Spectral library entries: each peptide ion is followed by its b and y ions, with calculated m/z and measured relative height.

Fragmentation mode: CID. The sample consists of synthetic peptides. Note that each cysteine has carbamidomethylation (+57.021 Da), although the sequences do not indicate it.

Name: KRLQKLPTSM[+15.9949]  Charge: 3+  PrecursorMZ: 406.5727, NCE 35
143.105	1	b2 2+
166.053	52	y1
253.085	20	y2
285.203	1	b2
327.724	10	b5 2+
354.133	5	y3
384.266	100	b6 2+
410.715	3	y7 2+
432.793	6	b7 2+
451.186	21	y4
467.257	7	y8 2+
483.316	43	b8 2+
526.832	96	b9 2+
545.308	12	y9 2+
564.270	9	y5
654.441	1	b5
692.365	2	y6
767.525	1	b6
820.423	1	y7
933.507	1	y8
965.625	1	b8

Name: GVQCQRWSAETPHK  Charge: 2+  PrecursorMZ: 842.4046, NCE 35
284.172	11	y2
285.156	1	b3
381.224	32	y3
385.196	1	y7 2+
445.186	1	b4
458.216	1	b7 2+
478.235	1	y8 2+
482.272	19	y4
537.251	2	b9 2+
556.286	1	y9 2+
573.245	2	b5
601.772	3	b10 2+
611.315	5	y5
620.315	1	y10 2+
652.296	1	b11 2+
682.352	9	y6
700.330	10	y11 2+
700.822	10	b12 2+
729.346	13	b6
764.360	8	y12 2+
769.352	66	b13 2+
769.384	66	y7
813.894	1	y13 2+
915.425	12	b7
955.463	9	y8
1002.457	10	b8
1073.495	10	b9
1111.564	3	y9
1202.537	88	b10
1239.623	1	y10
1303.585	100	b11
1399.654	1	y11
1400.638	5	b12
1527.712	1	y12
1537.696	4	b13

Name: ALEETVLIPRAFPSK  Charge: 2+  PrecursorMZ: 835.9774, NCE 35
234.145	1	y2
314.171	2	b3
331.198	8	y3
401.732	1	y7 2+
443.214	3	b4
458.274	1	y8 2+
478.266	2	y4
544.261	3	b5
549.303	1	y5
564.350	1	y10 2+
597.348	2	b11 2+
614.874	5	y11 2+
643.330	8	b6
679.396	5	y12 2+
705.404	3	y6
719.409	1	b13 2+
743.917	8	y13 2+
756.414	14	b7
762.925	1	b14 2+
800.459	2	y14 2+
802.457	100	y7
869.498	5	b8
915.541	34	y8
966.551	1	b9
1028.625	47	y9
1122.652	1	b10
1127.693	10	y10
1193.689	4	b11
1228.741	8	y11
1340.757	23	b12
1357.784	2	y12
1486.826	1	y13
1524.842	1	b14